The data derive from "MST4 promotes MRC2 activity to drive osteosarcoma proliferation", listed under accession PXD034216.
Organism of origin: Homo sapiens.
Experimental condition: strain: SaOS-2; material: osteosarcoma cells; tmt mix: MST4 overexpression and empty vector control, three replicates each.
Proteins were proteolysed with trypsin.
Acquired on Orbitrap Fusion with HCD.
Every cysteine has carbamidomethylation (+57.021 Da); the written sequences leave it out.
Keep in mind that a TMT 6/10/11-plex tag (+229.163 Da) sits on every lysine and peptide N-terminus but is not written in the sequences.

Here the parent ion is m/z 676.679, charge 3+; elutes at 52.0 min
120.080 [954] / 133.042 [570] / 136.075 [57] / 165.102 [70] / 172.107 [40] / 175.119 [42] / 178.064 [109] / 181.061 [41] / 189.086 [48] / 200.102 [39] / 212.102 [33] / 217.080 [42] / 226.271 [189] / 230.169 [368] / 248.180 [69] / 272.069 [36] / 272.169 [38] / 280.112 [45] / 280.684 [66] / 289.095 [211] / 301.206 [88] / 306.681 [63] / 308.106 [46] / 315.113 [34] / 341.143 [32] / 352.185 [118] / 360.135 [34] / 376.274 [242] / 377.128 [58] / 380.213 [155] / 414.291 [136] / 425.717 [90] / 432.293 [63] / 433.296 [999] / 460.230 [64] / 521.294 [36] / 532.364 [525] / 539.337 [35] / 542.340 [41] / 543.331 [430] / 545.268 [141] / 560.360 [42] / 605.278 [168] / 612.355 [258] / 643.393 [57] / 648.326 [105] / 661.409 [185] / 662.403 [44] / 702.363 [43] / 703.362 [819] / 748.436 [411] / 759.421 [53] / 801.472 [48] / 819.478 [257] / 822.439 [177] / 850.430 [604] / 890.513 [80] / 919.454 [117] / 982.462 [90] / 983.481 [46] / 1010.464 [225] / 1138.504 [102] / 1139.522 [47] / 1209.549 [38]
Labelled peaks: y2 433.30, immonium F 120.08, b4 703.36, b5 850.43, immonium C(cam) 133.04, y3 532.36, b3 543.33, y5 748.44, whole tag 230.17, y6 819.48, y1 376.27, b6 1010.46, internal-CQ 289.10, y4 661.41, a5 822.44, b2 414.29, b7 1138.50, a6 982.46, b1 301.21, y7 890.51, y4-18 643.39, y6-18 801.47, internal-SE-28 189.09, internal-CF 308.11, internal-CF-28 280.11, internal-SE 217.08, internal-QA-28 172.11, internal-QA 200.10, b8 1209.55, internal-CQA 360.14
Top candidate: ALECFCQAASEVGK
Estimated probability: 0.99
Lower-ranked matches: none close
Modified residues: only the fixed ones
Monoisotopic mass: 2027.0222 Da
Bond coverage: 13 of 13
Source protein: Nuclear pore complex protein Nup160 (NUP160, Q12769)
Protein positions: 926-939
Order taken from the database: none